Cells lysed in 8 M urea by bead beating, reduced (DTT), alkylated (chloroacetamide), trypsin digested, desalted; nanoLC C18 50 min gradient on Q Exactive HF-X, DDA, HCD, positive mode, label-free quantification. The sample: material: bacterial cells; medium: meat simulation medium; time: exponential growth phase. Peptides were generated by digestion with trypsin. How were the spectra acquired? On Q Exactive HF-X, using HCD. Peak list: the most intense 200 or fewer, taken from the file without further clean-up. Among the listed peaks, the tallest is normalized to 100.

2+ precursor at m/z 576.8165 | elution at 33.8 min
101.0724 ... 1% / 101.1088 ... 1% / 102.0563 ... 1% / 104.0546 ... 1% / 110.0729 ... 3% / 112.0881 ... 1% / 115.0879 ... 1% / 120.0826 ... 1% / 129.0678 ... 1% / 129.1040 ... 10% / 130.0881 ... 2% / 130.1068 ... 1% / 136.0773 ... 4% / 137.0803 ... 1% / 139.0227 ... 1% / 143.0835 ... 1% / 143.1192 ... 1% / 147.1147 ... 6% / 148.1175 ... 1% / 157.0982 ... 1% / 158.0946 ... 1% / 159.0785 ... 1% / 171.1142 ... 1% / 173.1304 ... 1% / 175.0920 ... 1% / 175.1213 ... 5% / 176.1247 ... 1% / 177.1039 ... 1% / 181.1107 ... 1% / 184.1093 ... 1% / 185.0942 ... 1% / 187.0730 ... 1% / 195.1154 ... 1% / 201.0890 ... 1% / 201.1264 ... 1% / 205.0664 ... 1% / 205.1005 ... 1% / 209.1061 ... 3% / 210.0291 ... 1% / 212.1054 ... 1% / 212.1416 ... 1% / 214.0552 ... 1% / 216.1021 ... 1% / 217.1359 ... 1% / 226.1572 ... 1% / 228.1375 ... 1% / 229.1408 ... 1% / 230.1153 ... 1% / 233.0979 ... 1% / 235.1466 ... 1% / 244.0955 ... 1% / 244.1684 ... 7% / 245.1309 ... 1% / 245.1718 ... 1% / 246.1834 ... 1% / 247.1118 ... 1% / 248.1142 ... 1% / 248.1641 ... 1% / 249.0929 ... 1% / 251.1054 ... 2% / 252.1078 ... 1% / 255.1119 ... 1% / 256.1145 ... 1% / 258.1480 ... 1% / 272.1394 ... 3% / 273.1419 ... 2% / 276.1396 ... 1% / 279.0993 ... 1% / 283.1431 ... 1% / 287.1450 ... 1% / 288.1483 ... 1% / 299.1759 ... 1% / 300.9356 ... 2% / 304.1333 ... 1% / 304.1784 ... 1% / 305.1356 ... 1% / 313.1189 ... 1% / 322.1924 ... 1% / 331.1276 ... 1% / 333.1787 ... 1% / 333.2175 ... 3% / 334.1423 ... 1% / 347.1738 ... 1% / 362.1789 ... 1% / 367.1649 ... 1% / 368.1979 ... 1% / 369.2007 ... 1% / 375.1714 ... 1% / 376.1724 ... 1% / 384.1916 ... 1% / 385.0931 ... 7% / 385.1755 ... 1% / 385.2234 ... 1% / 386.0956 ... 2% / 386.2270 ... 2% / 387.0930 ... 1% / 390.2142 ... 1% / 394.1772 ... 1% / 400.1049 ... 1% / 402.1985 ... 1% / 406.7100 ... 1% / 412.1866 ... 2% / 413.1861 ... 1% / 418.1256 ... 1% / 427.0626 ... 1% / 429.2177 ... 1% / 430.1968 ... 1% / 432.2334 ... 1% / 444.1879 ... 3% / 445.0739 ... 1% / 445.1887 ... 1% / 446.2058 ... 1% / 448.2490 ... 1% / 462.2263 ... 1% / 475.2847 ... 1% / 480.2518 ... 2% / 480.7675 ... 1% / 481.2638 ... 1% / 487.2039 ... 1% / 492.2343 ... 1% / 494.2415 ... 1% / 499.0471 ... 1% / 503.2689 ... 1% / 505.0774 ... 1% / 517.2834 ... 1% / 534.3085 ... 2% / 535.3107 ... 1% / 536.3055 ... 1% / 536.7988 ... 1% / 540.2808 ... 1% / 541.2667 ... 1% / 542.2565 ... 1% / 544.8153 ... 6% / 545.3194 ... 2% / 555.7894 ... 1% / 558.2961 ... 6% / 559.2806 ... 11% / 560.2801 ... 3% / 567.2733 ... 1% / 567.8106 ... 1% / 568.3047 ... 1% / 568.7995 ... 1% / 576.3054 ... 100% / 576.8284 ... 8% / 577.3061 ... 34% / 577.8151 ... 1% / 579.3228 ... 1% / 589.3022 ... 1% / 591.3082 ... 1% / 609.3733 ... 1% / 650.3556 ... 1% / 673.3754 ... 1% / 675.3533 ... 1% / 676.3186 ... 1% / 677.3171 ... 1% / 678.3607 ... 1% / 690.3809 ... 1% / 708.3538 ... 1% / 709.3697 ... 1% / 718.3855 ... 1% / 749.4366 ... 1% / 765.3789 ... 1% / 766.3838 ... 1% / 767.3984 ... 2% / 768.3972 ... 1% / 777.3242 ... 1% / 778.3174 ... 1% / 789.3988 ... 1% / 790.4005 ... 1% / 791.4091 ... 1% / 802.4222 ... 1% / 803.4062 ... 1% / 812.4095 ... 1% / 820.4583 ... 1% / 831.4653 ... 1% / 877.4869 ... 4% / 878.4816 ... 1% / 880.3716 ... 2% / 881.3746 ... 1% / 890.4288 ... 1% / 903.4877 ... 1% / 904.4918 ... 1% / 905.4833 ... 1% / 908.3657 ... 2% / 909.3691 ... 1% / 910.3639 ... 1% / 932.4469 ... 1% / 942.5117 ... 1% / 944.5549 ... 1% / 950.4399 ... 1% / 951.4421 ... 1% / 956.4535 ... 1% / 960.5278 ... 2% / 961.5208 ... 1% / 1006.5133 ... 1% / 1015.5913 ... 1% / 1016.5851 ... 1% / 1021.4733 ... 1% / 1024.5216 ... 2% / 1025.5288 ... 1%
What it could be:
- KM[Oxidation]GAVAVFGEK (0.99)
Modified residues: oxidation on M2 | Cleavages seen: 9 of 10 | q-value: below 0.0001 | Stretches of unproven order: G9-E10
Fragment annotation: 129.1040 y(1)-H2O; 147.1147 y(1); 544.8153 precursor-CH4SO++; 877.4869 y(9); 960.5278 y(10)-CH4SO; 545.3194 precursor-CH4SO++ isotope; 130.0881 y(1)-NH3; 480.2518 y(4); 1024.5216 y(10); 568.3047 precursor-NH3++; 120.0826 immonium F; 212.1416 b(2)-CH4SO; 104.0546 immonium M; 650.3556 y(6); 333.1787 y(3); 749.4366 y(7); 673.3754 b(7); 1025.5288 y(10) isotope; 579.3228 y(5); 101.1088 a(1); 567.8106 precursor-H2O++; 258.1480 y(2)-H2O; 102.0563 immonium E; 820.4583 y(8); 802.4222 b(8)-H2O; 1006.5133 b(10); 276.1396 b(2); 130.1068 y(1)-H2O isotope; 503.2689 b(5); 942.5117 b(10)-CH4SO; 609.3733 b(7)-CH4SO; 148.1175 y(1) isotope; 803.4062 b(8)-NH3
Likely interfering peptide: HALLQDVQTK [z=2] - 209.1061 b(2); 248.1641 y(2); 322.1924 b(3); 678.3607 b(6); 831.4653 y(7); 944.5549 y(8); 1015.5913 y(9)